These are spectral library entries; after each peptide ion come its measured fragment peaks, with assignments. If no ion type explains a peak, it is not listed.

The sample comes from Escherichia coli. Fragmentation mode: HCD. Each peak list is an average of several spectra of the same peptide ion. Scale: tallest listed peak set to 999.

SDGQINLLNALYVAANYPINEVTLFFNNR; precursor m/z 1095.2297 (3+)
244.0937 53 NE internal
257.1247 60 AAN internal
289.1626 72 y2
325.1887 86 PIN internal
388.1474 98 b4
403.2050 106 y3
454.2320 108 PINE internal
455.2695 89 NLLN internal
501.2312 71 b5
550.2752 281 y4
553.3016 59 PINEV internal
697.3435 360 y5
711.3334 73 b7-NH3
728.3635 100 b7
732.3880 76 y12++
810.4289 179 y6
813.9175 56 y13++
824.4253 59 b8-NH3
841.4447 63 b8
911.4761 393 y7
1009.5019 68 b10-NH3
1010.5418 219 y8
1026.5272 151 b10
1122.5804 91 b11-NH3
1139.6013 258 b11
1253.6331 270 y10
1285.6536 65 b12-NH3
1302.6755 115 b12
1366.7148 88 y11
1401.7361 57 b13
1446.7484 99 y12-NH3
1463.7712 999 y12
1626.8286 118 y13
1740.8840 96 y14
1811.9240 65 y15
Confidence in the match: near certain